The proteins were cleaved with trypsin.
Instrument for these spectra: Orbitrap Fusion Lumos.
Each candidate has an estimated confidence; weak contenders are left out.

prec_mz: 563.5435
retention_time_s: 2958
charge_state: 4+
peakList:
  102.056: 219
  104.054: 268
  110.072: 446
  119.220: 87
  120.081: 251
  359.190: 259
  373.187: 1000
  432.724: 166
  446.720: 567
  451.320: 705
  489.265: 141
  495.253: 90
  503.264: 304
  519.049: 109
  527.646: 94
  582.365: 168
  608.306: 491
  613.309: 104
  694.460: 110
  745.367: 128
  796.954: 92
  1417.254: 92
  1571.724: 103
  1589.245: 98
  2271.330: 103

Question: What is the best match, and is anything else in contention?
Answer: (+304.21)-GMDHFLYGLSDEMK(+304.21)
Certainty: 99%
Alternatives: none found

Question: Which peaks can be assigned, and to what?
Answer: Imm-E 102.056, Imm-M 104.054, Imm-H 110.072, Imm-F 120.081, b4++ 373.187, b5++ 446.720, y1 451.320, b6++ 503.264, y2 582.365, b3 608.306, b8++ 613.309, b4 745.367

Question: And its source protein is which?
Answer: Presequence protease, mitochondrial (Pitrm1, Q8K411), residues 972 to 985.

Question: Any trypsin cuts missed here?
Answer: Zero.

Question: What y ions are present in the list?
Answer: y1 and y2.